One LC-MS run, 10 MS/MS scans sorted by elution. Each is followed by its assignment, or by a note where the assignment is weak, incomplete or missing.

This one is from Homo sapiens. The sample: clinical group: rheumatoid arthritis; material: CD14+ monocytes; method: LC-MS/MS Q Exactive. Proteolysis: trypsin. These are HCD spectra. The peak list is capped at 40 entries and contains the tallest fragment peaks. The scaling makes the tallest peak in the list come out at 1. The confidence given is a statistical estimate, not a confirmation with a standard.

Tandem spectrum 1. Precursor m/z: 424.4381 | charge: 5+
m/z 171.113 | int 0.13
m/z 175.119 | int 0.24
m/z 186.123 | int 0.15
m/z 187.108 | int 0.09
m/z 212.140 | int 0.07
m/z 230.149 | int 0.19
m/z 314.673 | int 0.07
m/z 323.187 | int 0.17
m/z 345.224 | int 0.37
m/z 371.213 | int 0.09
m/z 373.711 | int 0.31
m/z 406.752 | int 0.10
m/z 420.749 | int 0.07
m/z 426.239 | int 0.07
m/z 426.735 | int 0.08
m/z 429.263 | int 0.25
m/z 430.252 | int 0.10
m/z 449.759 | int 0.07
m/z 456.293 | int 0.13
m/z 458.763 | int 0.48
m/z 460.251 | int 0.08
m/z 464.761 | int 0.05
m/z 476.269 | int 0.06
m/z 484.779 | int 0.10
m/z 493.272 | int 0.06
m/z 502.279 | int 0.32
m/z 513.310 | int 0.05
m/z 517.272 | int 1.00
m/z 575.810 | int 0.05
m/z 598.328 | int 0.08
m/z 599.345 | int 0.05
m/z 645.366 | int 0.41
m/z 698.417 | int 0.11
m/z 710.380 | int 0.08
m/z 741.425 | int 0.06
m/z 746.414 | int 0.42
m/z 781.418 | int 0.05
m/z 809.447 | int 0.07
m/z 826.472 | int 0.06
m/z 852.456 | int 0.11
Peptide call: AAGKGKLDVQFSGLTKGDAVR (near certain)
Mods: none
Calculated mass: 2117.1593 Da
Mass error: -2.4 ppm
Species: Homo sapiens
Neutral mass: 2117.154 Da
Peak labels:
175.12  y1+
345.22  y3+
460.25  y4+
517.27  y5+
645.37  y6+
323.19  y6++
746.41  y7+
373.71  y7++
430.25  y8++
458.76  y9++
502.28  y10++
575.81  y11++
513.31  b6+
741.43  b8+
371.21  b8++
420.75  b9++
484.78  b10++
314.67  y6-NH3++
449.76  y9-H2O++
493.27  y10-H2O++
476.27  b10-NH3++
171.11  GL internal
186.12  GK internal
212.14  TK-H2O internal
230.15  TK internal

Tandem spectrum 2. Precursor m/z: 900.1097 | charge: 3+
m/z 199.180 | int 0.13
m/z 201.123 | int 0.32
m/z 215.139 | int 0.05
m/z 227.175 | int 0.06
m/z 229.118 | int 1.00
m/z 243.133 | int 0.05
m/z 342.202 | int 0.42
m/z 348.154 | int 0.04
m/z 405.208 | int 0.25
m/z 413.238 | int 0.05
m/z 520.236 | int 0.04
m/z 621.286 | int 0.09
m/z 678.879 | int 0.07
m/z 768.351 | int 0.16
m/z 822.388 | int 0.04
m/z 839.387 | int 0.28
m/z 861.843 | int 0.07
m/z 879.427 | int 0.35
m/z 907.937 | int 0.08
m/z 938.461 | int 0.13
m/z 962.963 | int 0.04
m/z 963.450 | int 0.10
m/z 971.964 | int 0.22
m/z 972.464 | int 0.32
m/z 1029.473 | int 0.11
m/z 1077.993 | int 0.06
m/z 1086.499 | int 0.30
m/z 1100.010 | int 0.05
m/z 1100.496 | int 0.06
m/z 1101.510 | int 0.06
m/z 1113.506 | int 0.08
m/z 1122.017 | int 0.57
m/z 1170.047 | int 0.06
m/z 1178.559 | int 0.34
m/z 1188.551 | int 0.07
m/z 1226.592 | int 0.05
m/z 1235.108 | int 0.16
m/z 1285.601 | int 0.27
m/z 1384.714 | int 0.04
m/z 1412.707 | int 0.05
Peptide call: VEILANDQGNRTTPSYVAFTDTER via the M+1 peak (very likely)
Mods: none
Calculated mass: 2696.3042 Da
Neutral mass: 2697.307 Da (M+1 peak)
Peak labels:
405.21  y3+
520.24  y4+
621.29  y5+
768.35  y6+
839.39  y7+
938.46  y8+
1101.51  y9+
1188.55  y10+
1285.60  y11+
879.43  y15++
907.94  y16++
971.96  y17++
1029.47  y18++
1086.50  y19++
1122.02  y20++
1178.56  y21++
1235.11  y22++
229.12  b2+
342.20  b3+
1412.71  b13+
962.96  y17-H2O++
963.45  y17-NH3++
1077.99  y19-NH3++
1113.51  y20-NH3++
1170.05  y21-NH3++
1226.59  y22-NH3++
201.12  a2+
1384.71  a13+
199.18  IL-CO internal
215.14  EI-CO internal
227.18  IL internal
243.13  EI internal
348.15  PSY internal
972.46  y17++ 13C

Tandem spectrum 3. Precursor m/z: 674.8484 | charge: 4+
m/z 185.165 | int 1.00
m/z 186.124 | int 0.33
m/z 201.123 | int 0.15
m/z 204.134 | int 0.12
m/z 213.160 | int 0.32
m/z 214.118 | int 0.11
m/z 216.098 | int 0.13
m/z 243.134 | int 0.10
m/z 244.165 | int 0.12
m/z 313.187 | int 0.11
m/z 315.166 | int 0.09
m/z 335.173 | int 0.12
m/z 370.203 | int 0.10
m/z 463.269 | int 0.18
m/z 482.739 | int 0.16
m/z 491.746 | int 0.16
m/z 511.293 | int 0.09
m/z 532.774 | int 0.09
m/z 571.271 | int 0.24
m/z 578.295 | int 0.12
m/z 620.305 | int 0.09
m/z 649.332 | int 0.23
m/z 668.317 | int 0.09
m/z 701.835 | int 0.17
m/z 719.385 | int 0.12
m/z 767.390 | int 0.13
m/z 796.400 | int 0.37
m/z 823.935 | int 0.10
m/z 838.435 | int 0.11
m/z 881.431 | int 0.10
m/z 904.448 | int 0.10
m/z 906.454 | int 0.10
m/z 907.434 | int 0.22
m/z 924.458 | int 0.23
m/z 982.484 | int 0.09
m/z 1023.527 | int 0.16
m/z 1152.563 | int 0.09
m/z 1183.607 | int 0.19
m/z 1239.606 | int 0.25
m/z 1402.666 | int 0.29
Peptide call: VLPSKEEPVNTVYSEVQFADKMGK via the M+1 peak (very likely)
Mods: none
Calculated mass: 2694.3575 Da
Species: Homo sapiens
Neutral mass: 2695.364 Da (M+1 peak)
Peak labels:
204.13  y2+
335.17  y3+
463.27  y4+
578.30  y5+
649.33  y6+
796.40  y7+
924.46  y8+
1023.53  y9+
1152.56  y10+
1239.61  y11+
620.31  y11++
1402.67  y12+
701.84  y12++
213.16  b2+
186.12  y2-H2O+
906.45  y8-H2O+
907.43  y8-NH3+
185.17  a2+
201.12  TV internal
214.12  VN internal
216.10  NT internal
313.19  PSK internal
315.17  VNT internal
571.27  PSKEE internal

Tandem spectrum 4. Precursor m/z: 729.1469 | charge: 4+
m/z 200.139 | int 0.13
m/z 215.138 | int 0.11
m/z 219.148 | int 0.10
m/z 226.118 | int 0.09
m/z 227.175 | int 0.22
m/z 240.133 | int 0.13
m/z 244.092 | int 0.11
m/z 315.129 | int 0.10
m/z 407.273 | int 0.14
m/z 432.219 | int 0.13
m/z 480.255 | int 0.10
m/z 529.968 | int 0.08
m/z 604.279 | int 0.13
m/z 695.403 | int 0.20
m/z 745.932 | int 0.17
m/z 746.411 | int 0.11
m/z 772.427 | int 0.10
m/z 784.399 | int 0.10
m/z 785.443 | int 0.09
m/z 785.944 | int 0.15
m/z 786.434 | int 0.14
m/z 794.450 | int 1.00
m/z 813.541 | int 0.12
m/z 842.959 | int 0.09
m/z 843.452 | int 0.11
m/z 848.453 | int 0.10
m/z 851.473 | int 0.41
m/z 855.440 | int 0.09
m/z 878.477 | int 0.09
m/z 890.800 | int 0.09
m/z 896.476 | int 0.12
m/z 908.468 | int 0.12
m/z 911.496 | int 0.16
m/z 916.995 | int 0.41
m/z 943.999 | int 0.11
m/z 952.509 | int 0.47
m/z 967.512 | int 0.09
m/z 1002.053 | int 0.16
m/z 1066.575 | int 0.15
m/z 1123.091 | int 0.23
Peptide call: LIGDAAKNQVAMNPTNTVFDAKRLIGR (very likely)
Mods: none
Calculated mass: 2912.5654 Da
Mass error: -2.4 ppm
Species: Homo sapiens
Neutral mass: 2912.558 Da
Peak labels:
813.54  y7+
407.27  y7++
695.40  y12++
745.93  y13++
794.45  y14++
529.97  y14+++
851.47  y15++
917.00  y16++
952.51  y17++
1002.05  y18++
1123.09  y20++
896.48  y25+++
227.18  b2+
911.50  b9+
785.44  y14-H2O++
785.94  y14-NH3++
842.96  y15-NH3++
908.47  y16-NH3++
944.00  y17-NH3++
200.14  AK internal
244.09  GDA internal
315.13  GDAA internal

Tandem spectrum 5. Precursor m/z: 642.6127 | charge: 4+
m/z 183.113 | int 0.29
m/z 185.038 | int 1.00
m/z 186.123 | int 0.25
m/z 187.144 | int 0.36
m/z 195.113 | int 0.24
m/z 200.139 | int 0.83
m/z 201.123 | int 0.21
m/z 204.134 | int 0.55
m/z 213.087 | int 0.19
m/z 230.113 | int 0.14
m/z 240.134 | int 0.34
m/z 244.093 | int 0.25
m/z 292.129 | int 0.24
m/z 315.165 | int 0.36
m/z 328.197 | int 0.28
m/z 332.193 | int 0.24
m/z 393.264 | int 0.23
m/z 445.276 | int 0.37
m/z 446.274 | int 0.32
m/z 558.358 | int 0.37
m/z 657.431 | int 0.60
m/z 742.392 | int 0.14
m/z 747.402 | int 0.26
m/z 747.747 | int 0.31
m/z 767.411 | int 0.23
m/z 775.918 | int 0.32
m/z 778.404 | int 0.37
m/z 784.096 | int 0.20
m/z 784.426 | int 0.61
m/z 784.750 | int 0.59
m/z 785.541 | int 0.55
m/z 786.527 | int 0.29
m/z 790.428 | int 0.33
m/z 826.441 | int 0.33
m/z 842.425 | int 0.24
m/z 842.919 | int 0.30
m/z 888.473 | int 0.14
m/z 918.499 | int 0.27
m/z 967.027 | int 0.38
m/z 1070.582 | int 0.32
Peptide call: AKQTLENERGELANEVKVLLQGK (very likely)
Mods: none
Calculated mass: 2566.4079 Da
Mass error: +5.4 ppm
Species: Homo sapiens
Neutral mass: 2566.422 Da
Peak labels:
204.13  y2+
332.19  y3+
445.28  y4+
558.36  y5+
657.43  y6+
393.26  y7++
200.14  b2+
328.20  b3+
842.43  b15++
186.12  y2-H2O+
315.17  y3-NH3+
183.11  b2-NH3+
767.41  b7-H2O+
842.92  b15++ 13C

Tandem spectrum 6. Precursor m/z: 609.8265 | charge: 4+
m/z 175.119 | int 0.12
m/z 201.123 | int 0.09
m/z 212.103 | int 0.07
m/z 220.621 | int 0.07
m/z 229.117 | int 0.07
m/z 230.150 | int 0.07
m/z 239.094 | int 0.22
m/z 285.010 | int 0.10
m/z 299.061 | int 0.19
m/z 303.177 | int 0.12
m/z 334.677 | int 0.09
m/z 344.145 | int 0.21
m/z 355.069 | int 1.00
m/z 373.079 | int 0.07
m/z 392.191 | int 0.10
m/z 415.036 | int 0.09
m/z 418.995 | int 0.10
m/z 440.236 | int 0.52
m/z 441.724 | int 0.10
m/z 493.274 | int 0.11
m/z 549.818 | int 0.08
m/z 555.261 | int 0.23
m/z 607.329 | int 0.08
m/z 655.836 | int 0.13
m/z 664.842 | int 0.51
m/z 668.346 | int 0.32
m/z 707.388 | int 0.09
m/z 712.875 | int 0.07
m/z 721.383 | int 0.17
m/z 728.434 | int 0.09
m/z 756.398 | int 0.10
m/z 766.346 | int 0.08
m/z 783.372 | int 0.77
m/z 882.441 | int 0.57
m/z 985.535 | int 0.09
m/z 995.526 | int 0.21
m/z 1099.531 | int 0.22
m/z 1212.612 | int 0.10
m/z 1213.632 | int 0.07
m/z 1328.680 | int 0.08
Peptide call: TKTRLQQELDDLLVDLDHQR (near certain)
Mods: none
Calculated mass: 2435.2769 Da
Mass error: +0.0 ppm
Species: Homo sapiens
Neutral mass: 2435.277 Da
Peak labels:
175.12  y1+
303.18  y2+
440.24  y3+
220.62  y3++
555.26  y4+
668.35  y5+
334.68  y5++
783.37  y6+
392.19  y6++
882.44  y7+
441.72  y7++
995.53  y8+
230.15  b2+
728.43  b6+
985.54  b8+
493.27  b8++
549.82  b9++
607.33  b10++
1328.68  b11+
664.84  b11++
721.38  b12++
766.35  y6-NH3+
655.84  b11-H2O++
712.88  b12-NH3++
201.12  LD-CO internal
229.12  LD internal
344.15  LDD internal

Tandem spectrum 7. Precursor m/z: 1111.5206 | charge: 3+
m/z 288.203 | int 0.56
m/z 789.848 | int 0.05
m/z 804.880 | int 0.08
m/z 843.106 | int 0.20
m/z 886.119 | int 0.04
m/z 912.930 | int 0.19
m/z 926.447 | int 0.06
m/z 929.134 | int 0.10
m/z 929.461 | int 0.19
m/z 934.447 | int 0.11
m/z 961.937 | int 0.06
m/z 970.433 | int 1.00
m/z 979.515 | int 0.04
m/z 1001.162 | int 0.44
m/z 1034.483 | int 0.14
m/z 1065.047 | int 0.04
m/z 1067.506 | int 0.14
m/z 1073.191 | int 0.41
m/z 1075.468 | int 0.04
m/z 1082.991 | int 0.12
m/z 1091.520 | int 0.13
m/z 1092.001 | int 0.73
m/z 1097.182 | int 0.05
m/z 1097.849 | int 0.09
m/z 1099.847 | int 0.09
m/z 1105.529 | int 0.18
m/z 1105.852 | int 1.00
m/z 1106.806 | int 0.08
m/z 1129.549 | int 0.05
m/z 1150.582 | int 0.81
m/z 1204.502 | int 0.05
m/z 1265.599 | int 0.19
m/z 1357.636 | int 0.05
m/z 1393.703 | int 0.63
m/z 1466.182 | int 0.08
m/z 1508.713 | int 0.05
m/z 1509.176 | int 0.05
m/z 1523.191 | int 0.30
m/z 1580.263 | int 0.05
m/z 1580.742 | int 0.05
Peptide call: DTDSEEEIREAFRVFDKDGNGYISAAELR (very likely)
Mods: none
Calculated mass: 3331.5593 Da
Mass error: -5.8 ppm
Neutral mass: 3331.540 Da
Peak labels:
288.20  y2+
979.52  y9+
1150.58  y11+
1265.60  y12+
1393.70  y13+
1508.71  y14+
1065.05  y19++
1129.55  y20++
1001.16  y26+++
1075.47  b9+
1204.50  b10+
789.85  b13++
912.93  b15++
970.43  b16++
1034.48  b17++
1092.00  b18++
1523.19  b27++
961.94  b16-NH3++
1082.99  b18-H2O++
1105.53  precursor-H2O+++
1105.85  precursor-NH3+++

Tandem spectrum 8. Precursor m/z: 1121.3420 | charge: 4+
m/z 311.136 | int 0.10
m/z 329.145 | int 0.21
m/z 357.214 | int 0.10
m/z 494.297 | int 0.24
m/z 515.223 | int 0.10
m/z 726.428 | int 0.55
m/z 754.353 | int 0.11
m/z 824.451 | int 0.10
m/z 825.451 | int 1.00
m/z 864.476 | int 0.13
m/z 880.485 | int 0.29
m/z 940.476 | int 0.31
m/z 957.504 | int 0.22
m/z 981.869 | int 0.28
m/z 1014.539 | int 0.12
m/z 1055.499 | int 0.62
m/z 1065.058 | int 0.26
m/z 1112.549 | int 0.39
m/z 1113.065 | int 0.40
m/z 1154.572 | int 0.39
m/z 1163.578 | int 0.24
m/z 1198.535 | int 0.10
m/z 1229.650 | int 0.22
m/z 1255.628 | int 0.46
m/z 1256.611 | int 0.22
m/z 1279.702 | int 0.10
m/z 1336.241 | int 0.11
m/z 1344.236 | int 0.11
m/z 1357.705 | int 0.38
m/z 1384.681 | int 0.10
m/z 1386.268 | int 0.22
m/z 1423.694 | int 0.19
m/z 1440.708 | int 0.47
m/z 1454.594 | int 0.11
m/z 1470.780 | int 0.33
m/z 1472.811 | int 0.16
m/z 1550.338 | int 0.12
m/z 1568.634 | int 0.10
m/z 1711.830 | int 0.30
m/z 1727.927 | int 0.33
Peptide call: KAVLFC(cam)LSEDKKNIILEEGKEILVGDVGQTVDDPYATFVK via the M+1 peak (very likely)
Mods: carbamidomethylation on C6
Calculated mass: 4480.3451 Da
Species: Homo sapiens
Neutral mass: 4481.339 Da (M+1 peak)
Peak labels:
494.30  y4+
825.45  y7+
940.48  y8+
1055.50  y9+
1154.57  y10+
1255.63  y11+
1440.71  y13+
1711.83  y16+
1163.58  b10+
880.49  b15++
1279.70  b22++
1336.24  b23++
1423.69  y13-NH3+
329.15  GDVG internal

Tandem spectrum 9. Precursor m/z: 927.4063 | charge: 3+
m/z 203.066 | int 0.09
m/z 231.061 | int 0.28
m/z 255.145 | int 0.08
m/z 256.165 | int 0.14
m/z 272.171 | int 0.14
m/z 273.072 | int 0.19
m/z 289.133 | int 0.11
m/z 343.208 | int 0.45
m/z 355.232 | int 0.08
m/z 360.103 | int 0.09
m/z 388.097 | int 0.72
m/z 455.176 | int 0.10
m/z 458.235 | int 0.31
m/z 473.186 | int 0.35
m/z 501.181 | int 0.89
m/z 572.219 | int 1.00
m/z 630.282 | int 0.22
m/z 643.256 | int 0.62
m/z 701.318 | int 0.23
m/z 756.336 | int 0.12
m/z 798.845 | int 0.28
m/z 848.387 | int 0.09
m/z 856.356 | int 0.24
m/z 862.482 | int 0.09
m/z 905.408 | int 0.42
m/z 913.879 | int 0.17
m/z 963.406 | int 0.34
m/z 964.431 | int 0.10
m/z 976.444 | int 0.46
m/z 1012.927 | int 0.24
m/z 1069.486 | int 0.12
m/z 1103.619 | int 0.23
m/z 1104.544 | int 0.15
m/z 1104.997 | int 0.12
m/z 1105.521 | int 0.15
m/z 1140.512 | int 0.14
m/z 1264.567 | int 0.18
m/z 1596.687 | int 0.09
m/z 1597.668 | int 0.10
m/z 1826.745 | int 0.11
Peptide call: (carb)-DDDIAALVVDNGSGMC(cam)KAGFAGDDAPR (very likely)
Mods: carbamylation on the N-terminus and carbamidomethylation on C16
Calculated mass: 2779.2178 Da
Mass error: -7.4 ppm
Species: Homo sapiens
Neutral mass: 2779.197 Da
Peak labels:
272.17  y2+
343.21  y3+
458.24  y4+
630.28  y6+
701.32  y7+
848.39  y8+
905.41  y9+
976.44  y10+
1104.54  y11+
1264.57  y12+
1596.69  y16+
798.85  y16++
255.15  y2-NH3+
256.17  IAA internal
355.23  AALV internal

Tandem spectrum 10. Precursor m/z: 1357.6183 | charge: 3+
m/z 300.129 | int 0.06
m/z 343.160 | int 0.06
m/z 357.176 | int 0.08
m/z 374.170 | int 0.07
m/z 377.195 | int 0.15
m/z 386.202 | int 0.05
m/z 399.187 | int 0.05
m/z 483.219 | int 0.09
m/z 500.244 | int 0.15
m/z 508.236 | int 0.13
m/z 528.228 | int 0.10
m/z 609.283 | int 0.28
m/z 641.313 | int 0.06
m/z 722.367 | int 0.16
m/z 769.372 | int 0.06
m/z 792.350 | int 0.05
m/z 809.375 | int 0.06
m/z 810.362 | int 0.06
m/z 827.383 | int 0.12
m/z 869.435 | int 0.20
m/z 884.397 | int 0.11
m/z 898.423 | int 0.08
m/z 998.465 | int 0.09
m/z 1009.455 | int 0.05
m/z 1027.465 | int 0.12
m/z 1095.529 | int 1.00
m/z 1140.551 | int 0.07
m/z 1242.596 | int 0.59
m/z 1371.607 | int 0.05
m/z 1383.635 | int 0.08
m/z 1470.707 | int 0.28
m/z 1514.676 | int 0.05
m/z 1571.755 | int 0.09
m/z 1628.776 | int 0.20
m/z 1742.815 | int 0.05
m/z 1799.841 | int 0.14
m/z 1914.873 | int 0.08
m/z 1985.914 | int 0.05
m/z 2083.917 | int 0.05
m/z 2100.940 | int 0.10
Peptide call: SLGQNPTEAELQDMINEVDADGNGTIDFPEFLTMMAR via the M+1 peak (likely) or SLGQNPTEAELQDMIN(deam)EVDADGNGTIDFPEFLTMMAR (long shot)
The extra dalton could be deamidation or an isotope peak.
Neutral mass: 4069.833 Da (M+1 peak)
Peak labels, taking the likeliest candidate:
377.20  y3+
508.24  y4+
609.28  y5+
722.37  y6+
869.44  y7+
1095.53  y9+
1242.60  y10+
1470.71  y12+
1571.76  y13+
1628.78  y14+
1742.82  y15+
1799.84  y16+
1914.87  y17+
1985.91  y18+
2100.94  y19+
386.20  b4+
500.24  b5+
827.38  b8+
898.42  b9+
1027.47  b10+
1140.55  b11+
1383.64  b13+
1514.68  b14+
2083.92  y19-NH3+
483.22  b5-NH3+
809.38  b8-H2O+
810.36  b8-NH3+
1009.46  b10-H2O+
300.13  GQN internal
343.16  NEV internal
357.18  LQD internal
374.17  FPE internal
399.19  PTEA internal
528.23  PTEAE internal
641.31  PTEAEL internal